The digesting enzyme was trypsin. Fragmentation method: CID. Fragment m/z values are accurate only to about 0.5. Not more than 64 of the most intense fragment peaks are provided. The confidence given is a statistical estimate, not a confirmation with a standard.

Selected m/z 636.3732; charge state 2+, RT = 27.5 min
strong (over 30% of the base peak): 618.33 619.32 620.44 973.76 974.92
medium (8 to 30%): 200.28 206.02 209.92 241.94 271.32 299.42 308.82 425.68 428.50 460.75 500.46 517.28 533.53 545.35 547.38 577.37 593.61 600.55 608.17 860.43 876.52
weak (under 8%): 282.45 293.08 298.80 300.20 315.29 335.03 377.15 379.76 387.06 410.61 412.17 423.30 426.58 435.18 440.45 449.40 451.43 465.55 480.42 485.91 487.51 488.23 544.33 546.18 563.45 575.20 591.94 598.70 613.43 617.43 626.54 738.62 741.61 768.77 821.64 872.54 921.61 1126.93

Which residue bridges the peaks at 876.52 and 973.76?
Taking the difference yields 97.24, in agreement with proline (P), residue mass 97.05.

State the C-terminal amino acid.
Lysine, symbol K.

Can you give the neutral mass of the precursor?
1270.732 Da, found by subtracting 1.00728 from the m/z and multiplying the difference by 2.

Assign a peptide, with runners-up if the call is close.
AAGVPVLFVEAAK
Certainty: probable
Lower-ranked matches: nothing close

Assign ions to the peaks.
200.28  b3
271.32  a4 or y3-H2O
299.42  b4
487.51  y9++
500.46  y5-NH3
517.28  y5
876.52  y8
973.76  y9
974.92  y9 iso1

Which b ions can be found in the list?
b3 and b4.

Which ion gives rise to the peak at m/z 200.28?
For m/z 200.28, the assignment is b3: the first 3 residues (AAG), charge 1+.